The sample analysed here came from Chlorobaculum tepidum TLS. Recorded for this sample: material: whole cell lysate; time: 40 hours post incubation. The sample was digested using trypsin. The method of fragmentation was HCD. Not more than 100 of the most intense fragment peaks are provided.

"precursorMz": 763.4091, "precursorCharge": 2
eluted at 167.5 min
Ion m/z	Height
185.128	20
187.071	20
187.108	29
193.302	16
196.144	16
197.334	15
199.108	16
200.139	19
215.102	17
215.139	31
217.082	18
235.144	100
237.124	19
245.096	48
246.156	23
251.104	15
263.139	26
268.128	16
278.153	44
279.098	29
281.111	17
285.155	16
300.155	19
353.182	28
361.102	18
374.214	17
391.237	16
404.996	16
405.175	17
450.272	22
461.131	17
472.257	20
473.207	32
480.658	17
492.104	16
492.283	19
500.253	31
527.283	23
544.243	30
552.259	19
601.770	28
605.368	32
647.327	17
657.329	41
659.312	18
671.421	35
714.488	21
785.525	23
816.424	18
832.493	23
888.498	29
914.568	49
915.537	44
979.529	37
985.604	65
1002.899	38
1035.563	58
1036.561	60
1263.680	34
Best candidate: VYGNLM[+15.9949]NLLTIMK - 99%
Modifications: oxidation on M6
Error: -0.5 ppm
Backbone bonds with an ion: 7 of 12
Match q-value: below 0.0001
Organism: Chlorobaculum tepidum
Residues the ladder does not order: V1-Y2, G3-L5, N7-L8, M12-K13
Identified fragments: a2 = 235.144, b2 = 263.139, y2 = 278.153, int GNL = 285.155, y3-17 = 374.214, y3 = 391.237, y4 = 492.283, y5 = 605.368, y7 = 832.493, y8-64 = 915.537, y8 = 979.529, y11 = 1263.680